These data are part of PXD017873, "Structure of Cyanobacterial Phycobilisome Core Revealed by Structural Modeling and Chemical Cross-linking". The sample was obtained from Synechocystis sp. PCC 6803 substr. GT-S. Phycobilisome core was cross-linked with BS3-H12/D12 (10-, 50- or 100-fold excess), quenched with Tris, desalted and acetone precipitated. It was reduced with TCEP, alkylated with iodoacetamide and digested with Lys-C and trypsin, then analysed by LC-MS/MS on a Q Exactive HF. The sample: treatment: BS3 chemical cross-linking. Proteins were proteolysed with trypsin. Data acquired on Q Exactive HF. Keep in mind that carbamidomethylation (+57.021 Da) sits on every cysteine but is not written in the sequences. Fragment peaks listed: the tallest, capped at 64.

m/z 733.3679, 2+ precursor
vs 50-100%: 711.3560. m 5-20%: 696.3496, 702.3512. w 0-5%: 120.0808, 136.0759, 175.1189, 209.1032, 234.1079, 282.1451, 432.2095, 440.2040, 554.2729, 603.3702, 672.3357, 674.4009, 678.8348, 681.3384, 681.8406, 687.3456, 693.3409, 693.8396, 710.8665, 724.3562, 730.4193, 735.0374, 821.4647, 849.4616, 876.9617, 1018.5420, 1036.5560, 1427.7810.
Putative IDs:
1. SLGTPIEAVAQSVR with a calcium ion in place of two protons (+37.947 Da) (unlocalised) (confidence 0.40)
Precursor neutral mass: 1464.721 Da
Interpreted peaks:
| m/z | ion |
|---|---|
| 175.1189 | y1 |
| 730.4193 | y7 |
| 554.2729 | y10++ |
| 440.2040 | y8-H2O++ |
| 681.3384 | y13-NH3++ |
| 724.3562 | precursor-H2O++ |
| 681.8406 | y13-NH3++ M+1 |